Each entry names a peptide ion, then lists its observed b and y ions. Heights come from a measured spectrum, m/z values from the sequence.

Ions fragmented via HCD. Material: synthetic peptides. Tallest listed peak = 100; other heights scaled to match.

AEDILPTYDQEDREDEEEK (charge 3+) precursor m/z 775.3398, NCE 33
147.113 16 y1
201.087 20 b2
276.155 11 y2
316.114 68 b3
429.198 18 b4
534.241 6 y4
542.282 3 b5
649.268 2 y5
653.773 6 y10(2+)
711.287 3 y11(2+)
792.818 5 y12(2+)
843.342 10 y13(2+)
891.869 100 y14(2+)
934.411 6 y7
948.411 17 y15(2+)
1049.438 3 y8
1062.466 4 y17(2+)
1178.481 3 y9
1306.539 8 y10
1421.566 4 y11
1584.630 5 y12
1685.677 5 y13
1782.730 6 y14

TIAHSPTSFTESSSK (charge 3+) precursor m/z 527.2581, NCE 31
147.113 75 y1
215.139 38 b2
234.145 17 y2
354.687 6 b7(2+)
393.187 15 y7(2+)
398.203 3 b8(2+)
408.209 42 y4
423.235 4 b4
487.227 1 y9(2+)
510.267 83 b5
522.261 22 b10(2+)
537.251 47 y5
579.270 6 y11(2+)
607.320 4 b6
630.299 8 b12(2+)
638.299 100 y6
647.799 6 y12(2+)
683.318 26 y13(2+)
708.367 17 b7
785.368 11 y7
795.400 26 b8
942.468 2 b9
973.447 5 y9
1070.500 12 y10
1157.532 2 y11

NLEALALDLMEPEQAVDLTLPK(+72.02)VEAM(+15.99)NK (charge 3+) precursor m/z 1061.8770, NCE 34
147.113 6 y1
228.134 44 b2
261.156 12 y2
357.177 28 b3
408.191 13 y3
428.214 44 b4
454.231 5 y7(2+)
479.228 24 y4
502.758 19 y8(2+)
541.298 21 b5
559.300 5 y9(2+)
608.271 23 y5
612.335 32 b6
707.339 15 y6
725.419 9 b7
840.446 20 b8
907.455 4 y7
953.530 11 b9
1004.508 100 y8
1084.571 5 b10
1117.592 13 y9
1213.613 7 b11
1218.640 18 y10
1446.751 5 y12
1545.819 3 y13
1616.856 4 y14

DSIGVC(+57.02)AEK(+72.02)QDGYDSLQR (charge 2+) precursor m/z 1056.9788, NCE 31
175.119 35 y1
203.066 10 b2
303.178 40 y2
316.150 23 b3
373.172 100 b4
416.262 16 y3
472.240 32 b5
503.294 59 y4
618.321 36 y5
641.307 1 y10(2+)
666.790 1 b12(2+)
703.308 1 b7
781.384 11 y6
838.405 71 y7
899.407 2 y15(2+)
953.432 71 y8
955.949 1 y16(2+)
1081.491 83 y9
1281.607 55 y10
1332.574 2 b12
1410.650 41 y11
1481.687 34 y12
1797.807 5 y15

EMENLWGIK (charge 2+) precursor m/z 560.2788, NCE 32
147.113 94 y1
260.197 17 y2
261.090 19 b2
308.694 2 y5(2+)
317.218 100 y3
390.133 5 b3
503.298 92 y4
616.382 35 y5
730.425 55 y6
859.467 68 y7
990.508 10 y8

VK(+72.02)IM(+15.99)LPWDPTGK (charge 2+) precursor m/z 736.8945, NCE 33
147.113 10 y1
204.134 11 y2
300.192 77 b2
305.182 8 y3
402.235 100 y4
413.276 23 b3
517.262 22 y5
560.311 19 b4
673.395 5 b5
687.360 3 y11(2+)
703.341 5 y6
800.394 92 y7
913.478 31 y8
1060.513 31 y9
1173.597 32 y10

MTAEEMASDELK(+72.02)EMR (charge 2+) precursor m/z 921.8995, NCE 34
175.119 18 y1
233.095 17 b2
304.133 10 b3
306.159 21 y2
433.175 12 b4
435.202 15 y3
562.218 11 b5
635.318 18 y4
693.258 2 b6
748.402 17 y5
877.445 39 y6
992.472 29 y7
1079.504 92 y8
1150.541 100 y9
1281.581 71 y10
1410.624 46 y11
1539.667 19 y12
1610.704 14 y13
1711.751 2 y14

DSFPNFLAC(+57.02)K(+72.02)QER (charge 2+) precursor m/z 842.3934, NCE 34
175.119 100 y1
203.066 30 b2
304.162 32 y2
350.135 10 b3
432.220 32 y3
626.787 8 b10(2+)
632.336 68 y4
708.299 13 b6

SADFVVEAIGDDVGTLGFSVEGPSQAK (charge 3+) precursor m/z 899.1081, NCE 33
147.113 7 y1
159.076 11 b2
218.150 13 y2
274.103 38 b3
346.208 9 y3
408.217 2 y8(2+)
421.172 28 b4
433.241 5 y4
520.240 38 b5
525.267 3 y10(2+)
530.293 33 y5
587.315 100 y6
619.309 14 b6
716.357 58 y7
748.351 10 b7
815.426 30 y8
819.388 23 b8
902.458 56 y9
932.472 9 b9
1049.526 30 y10
1088.542 7 y22(2+)
1106.548 86 y11
1211.610 24 y24(2+)
1219.632 16 y12
1318.616 3 b13
1320.679 5 y13
1377.701 24 y14
1763.845 3 y18

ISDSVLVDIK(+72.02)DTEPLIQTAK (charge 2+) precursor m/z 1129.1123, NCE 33
147.113 8 y1
201.123 12 b2
218.150 9 y2
316.150 22 b3
319.198 18 y3
403.182 15 b4
447.256 41 y4
502.251 62 b5
560.340 26 y5
615.335 20 b6
673.424 3 y6
770.477 100 y7
829.430 7 b8
899.520 14 y8
1000.567 23 y9
1115.594 41 y10
1315.710 42 y11
1428.794 17 y12
1543.821 48 y13
1642.890 24 y14
1755.974 12 y15

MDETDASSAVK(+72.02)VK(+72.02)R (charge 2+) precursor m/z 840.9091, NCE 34
175.119 29 y1
247.075 42 b2
375.235 21 y2
376.117 20 b3
474.303 24 y3
477.165 5 b4
592.192 7 b5
663.229 3 b6
674.420 46 y4
750.261 2 b7
773.488 36 y5
844.525 41 y6
931.557 68 y7
1007.399 1 b10
1018.589 100 y8
1089.626 62 y9
1204.653 56 y10
1305.701 38 y11
1434.743 9 y12
1549.770 5 y13